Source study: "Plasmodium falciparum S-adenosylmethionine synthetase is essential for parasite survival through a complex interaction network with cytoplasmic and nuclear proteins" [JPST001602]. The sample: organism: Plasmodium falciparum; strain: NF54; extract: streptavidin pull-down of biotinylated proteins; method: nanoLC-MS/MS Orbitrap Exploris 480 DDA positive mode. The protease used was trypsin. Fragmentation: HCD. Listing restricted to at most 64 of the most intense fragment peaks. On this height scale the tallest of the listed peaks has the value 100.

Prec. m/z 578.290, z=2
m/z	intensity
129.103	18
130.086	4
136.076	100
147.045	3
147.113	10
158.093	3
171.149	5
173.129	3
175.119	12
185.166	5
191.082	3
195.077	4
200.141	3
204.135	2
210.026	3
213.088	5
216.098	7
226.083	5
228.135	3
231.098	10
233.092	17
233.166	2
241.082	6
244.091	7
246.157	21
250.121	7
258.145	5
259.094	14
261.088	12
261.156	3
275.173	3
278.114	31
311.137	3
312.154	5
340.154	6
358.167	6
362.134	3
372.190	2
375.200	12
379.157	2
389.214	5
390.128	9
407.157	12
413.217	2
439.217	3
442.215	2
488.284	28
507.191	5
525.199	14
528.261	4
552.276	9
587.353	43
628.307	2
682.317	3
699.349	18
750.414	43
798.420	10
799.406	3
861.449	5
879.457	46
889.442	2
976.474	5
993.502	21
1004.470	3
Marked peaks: 147.113 y1+; 275.173 y2+; 389.214 y3+; 552.276 y4+; 699.349 y5+; 798.420 y6+; 259.094 b2+; 358.167 b3+; 129.103 y1-H2O+; 130.086 y1-NH3+; 258.145 y2-NH3+; 372.190 y3-NH3+; 682.317 y5-NH3+; 241.082 b2-H2O+; 340.154 b3-H2O+; 439.217 b4-H2O+; 231.098 a2+; 136.076 imm(Y)
Putative peptide: EEVVFYNQK, 99%
PTMs: none
Chemical formula: C53H78N12O17
Matched intensity: 34%
Bond coverage: 7 of 8
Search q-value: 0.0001
Precursor neutral mass: 1154.565 Da